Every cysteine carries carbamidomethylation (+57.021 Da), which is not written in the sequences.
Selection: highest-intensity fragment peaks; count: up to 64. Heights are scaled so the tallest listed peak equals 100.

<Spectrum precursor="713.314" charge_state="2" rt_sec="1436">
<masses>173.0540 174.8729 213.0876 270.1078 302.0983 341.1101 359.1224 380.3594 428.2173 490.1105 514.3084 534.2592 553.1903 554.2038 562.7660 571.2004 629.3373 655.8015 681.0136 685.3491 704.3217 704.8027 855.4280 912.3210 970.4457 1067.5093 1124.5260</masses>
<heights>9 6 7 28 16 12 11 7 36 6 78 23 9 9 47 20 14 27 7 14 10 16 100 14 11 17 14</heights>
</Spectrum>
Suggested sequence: DGEGPDPEDPNRK (0.99)
Modified residues: none | Share of listed intensity explained: 93% | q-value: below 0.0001 | Observed mass: 1424.613 Da | Stretches of unproven order: P7-E8, P10-K13
Ion assignments: [(173.05, "b2"), (213.09, "int. PD"), (270.11, "int. GPD"), (302.10, "b3"), (341.11, "b4-H2O"), (359.12, "b4"), (428.22, "y7++"), (514.31, "y4"), (534.26, "y9++"), (553.19, "b6-H2O"), (554.20, "int. PDPED"), (562.77, "y10++"), (571.20, "b6"), (629.34, "y5"), (655.80, "y12++"), (704.32, "precursor-H2O++"), (704.80, "precursor-NH3++"), (855.43, "y7"), (912.32, "b9"), (970.45, "y8"), (1067.51, "y9"), (1124.53, "y10")]

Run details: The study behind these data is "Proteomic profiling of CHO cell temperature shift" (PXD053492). The biological material was derived from Cricetulus griseus. Recorded for this sample: strain: CHO-K1 (monoclonal antibody producing); material: cells; medium: SFM-II; treatment: temperature shift to 31 °C. Proteolytic enzyme: trypsin. Peptides were fragmented with HCD and the spectra were recorded on Orbitrap Eclipse.